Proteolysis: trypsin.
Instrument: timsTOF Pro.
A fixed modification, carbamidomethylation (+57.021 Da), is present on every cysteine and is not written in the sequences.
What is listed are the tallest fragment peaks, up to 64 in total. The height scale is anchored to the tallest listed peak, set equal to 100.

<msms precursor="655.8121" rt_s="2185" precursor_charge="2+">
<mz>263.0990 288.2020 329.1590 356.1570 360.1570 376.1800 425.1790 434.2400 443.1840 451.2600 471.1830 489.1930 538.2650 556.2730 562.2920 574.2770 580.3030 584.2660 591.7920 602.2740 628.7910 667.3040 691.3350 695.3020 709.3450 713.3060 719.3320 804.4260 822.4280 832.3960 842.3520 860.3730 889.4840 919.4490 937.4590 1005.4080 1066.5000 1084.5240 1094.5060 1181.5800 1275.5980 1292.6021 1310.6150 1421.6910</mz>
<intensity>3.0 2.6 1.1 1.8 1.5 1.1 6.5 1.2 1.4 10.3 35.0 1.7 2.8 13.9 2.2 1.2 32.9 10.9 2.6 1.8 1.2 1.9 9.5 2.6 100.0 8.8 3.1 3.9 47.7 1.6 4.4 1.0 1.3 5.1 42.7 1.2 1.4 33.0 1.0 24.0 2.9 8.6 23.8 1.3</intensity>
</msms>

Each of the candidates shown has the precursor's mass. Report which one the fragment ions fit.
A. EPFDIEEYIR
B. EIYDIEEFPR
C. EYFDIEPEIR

It's A: EPFDIEEYIR. Count the b and y ions that match: 11 for A, 1 for B and 2 for C.

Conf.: 0.99
Fragment matches: 288.20 (y2), 451.26 (y3), 580.30 (y4), 709.35 (y5), 822.43 (y6), 937.46 (y7), 1084.52 (y8), 1181.58 (y9), 489.19 (b4), 602.27 (b5), 860.37 (b7), 434.24 (y3-NH3), 562.29 (y4-H2O), 691.34 (y5-H2O), 804.43 (y6-H2O), 919.45 (y7-H2O), 1066.50 (y8-H2O), 356.16 (b3-H2O), 471.18 (b4-H2O), 584.27 (b5-H2O), 713.31 (b6-H2O), 842.35 (b7-H2O), 1005.41 (b8-H2O), 1310.62 (parent), 263.10 (int. FD), 376.18 (int. FDI)